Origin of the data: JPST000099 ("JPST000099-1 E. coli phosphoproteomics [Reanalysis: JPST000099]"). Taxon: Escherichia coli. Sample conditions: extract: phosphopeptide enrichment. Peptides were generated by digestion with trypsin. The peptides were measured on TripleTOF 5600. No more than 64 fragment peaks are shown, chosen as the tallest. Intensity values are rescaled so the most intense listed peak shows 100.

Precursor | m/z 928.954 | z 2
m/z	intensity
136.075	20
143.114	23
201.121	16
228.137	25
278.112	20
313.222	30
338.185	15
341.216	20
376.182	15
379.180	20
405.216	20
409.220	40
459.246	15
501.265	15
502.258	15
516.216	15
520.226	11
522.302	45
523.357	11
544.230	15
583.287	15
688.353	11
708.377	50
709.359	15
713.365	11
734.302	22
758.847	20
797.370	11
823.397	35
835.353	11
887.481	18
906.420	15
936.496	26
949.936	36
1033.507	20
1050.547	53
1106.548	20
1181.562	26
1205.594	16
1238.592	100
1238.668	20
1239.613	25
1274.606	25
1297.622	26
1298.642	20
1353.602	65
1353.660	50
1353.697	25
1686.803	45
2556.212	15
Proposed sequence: AVGLYDGMNLDWLAYR - 99%
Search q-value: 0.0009
Termini: one end was not made by the enzyme
Ion assignments:
y2 338.185
y3 409.220
y4 522.302
y5 708.377
y6 823.397
y7 936.496
y8 1050.547
y9 1181.562
y10 1238.592
y11 1353.602
y12^2 758.847
y14 1686.803
b3 228.137
b4 341.216
y8-17 1033.507
a4 313.222
immonium Y 136.075